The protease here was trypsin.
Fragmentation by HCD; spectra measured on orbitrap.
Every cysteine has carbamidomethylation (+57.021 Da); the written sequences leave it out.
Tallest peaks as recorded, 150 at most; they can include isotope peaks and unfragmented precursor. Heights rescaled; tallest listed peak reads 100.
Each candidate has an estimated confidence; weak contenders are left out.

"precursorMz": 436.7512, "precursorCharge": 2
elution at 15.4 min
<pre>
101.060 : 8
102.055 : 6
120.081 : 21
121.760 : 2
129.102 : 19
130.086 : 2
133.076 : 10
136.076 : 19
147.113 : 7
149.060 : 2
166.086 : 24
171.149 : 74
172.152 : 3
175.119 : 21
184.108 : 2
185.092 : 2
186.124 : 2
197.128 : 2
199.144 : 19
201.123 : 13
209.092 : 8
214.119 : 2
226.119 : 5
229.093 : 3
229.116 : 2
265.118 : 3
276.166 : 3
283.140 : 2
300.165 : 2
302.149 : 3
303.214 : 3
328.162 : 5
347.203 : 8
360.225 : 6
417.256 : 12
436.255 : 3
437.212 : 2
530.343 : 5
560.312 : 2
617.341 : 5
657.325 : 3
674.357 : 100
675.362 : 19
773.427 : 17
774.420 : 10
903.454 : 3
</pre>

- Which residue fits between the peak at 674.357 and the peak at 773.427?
  Difference 99.070, in line with valine (V) (residue mass 99.068).

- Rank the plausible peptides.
  1. VVGGNVATR [99%]

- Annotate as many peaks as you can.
  674.36 is y7 | 171.15 is a2 | 175.12 is y1 | 199.14 is b2 | 675.36 is y7 isotope | 773.43 is y8 | 347.20 is y3 | 328.16 is internal VGGN | 617.34 is y6 | 276.17 is y2 | 657.33 is y7-17 | 229.09 is internal GGN | 172.15 is a2 isotope | 300.17 is y6-18^2+ | 214.12 is internal NV | 560.31 is y5 | 186.12 is internal NV-28

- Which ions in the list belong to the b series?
  b2.

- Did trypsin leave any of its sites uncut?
  Zero missed sites.

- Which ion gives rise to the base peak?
  You are looking at y7 at m/z 674.357, which corresponds to the last 7 residues (GGNVATR), charge 1+.

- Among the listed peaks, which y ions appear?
  y1, y2, y3, y5, y6, y7 and y8.